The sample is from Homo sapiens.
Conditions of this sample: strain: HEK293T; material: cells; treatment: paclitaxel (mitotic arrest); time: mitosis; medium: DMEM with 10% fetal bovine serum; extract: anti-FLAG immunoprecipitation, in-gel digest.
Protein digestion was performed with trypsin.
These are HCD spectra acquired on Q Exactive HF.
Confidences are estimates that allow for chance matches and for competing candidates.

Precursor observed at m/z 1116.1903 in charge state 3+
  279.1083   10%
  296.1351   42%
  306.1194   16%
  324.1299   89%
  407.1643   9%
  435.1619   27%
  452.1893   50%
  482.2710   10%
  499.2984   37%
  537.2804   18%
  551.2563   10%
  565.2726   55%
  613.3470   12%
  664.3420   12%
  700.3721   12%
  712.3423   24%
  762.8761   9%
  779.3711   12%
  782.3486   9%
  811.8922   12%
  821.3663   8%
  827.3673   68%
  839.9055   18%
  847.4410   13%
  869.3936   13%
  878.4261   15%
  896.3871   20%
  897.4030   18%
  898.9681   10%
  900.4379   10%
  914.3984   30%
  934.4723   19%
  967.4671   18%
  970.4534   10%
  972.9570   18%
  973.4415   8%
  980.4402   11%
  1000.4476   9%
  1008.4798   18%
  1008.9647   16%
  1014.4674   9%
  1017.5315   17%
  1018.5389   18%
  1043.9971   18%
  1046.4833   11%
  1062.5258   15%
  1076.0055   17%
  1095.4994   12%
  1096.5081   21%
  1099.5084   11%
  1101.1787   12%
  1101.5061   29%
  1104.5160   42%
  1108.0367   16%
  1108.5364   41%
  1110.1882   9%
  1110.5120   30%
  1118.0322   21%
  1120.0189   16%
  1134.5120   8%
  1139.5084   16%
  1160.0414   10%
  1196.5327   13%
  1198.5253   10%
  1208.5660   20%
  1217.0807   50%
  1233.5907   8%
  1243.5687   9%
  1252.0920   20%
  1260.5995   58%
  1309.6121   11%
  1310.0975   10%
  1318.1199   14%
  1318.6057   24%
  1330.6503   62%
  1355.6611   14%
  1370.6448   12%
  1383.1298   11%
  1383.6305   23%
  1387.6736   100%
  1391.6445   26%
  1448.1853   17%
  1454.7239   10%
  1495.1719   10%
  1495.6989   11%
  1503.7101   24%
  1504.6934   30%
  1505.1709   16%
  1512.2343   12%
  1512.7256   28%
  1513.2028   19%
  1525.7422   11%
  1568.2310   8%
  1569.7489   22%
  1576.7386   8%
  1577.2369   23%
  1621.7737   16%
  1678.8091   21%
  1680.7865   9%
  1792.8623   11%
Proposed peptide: (+57.02)-HEQIFDSPQGPNFNGPHGPGNQSFSNPLNR
P(correct): 0.65
Also possible: H(+57.02)EQIFDSPQGPNFNGPHGPGNQSFSNPLNR (0.20)
Source protein: Pre-mRNA cleavage complex 2 protein Pcf11 (PCF11, O94913) | Measured neutral mass: 3345.549 Da
Interpreted peaks under the best match: a2 at 296.1351 | b2-H2O at 306.1194 | b2 at 324.1299 | b3-NH3 at 435.1619 | b3 at 452.1893 | y4-NH3 at 482.2710 | y4 at 499.2984 | a4 at 537.2804 | b4 at 565.2726 | y5 at 613.3470 | y6 at 700.3721 | b5 at 712.3423 | y14++ at 762.8761 | b6 at 827.3673 | y16++ at 839.9055 | y7 at 847.4410 | b7-H2O at 896.3871 | b7 at 914.3984 | y8 at 934.4723 | y18++ at 970.4534 | b17++ at 980.4402 | b18-NH3++ at 1000.4476 | y28+++ at 1008.4798 | b18++ at 1008.9647 | y9 at 1062.5258 | y20++ at 1076.0055 | y21-H2O++ at 1095.4994 | y21++ at 1104.5160 | precursor-H2O+++ at 1110.1882 | precursor-NH3+++ at 1110.5120 | b21-NH3++ at 1134.5120 | b9 at 1139.5084 | y22-NH3++ at 1160.0414 | b10 at 1196.5327 | b22-NH3++ at 1198.5253 | y23-NH3++ at 1208.5660 | y23++ at 1217.0807 | y11 at 1233.5907 | y24-NH3++ at 1252.0920 | y24++ at 1260.5995 | y25-NH3++ at 1309.6121 | y25++ at 1318.1199 | y12 at 1330.6503 | y13-NH3 at 1370.6448 | y26-NH3++ at 1383.1298 | y26-NH3++ isotope at 1383.6305 | y13 at 1387.6736 | y26++ at 1391.6445 | y27++ at 1448.1853 | y28-NH3++ at 1503.7101 | y28++ at 1512.2343 | y28++ isotope at 1512.7256 | y29-NH3++ at 1568.2310 | y29++ at 1576.7386 | y29++ isotope at 1577.2369 | y15 at 1621.7737 | y16 at 1678.8091 | y17 at 1792.8623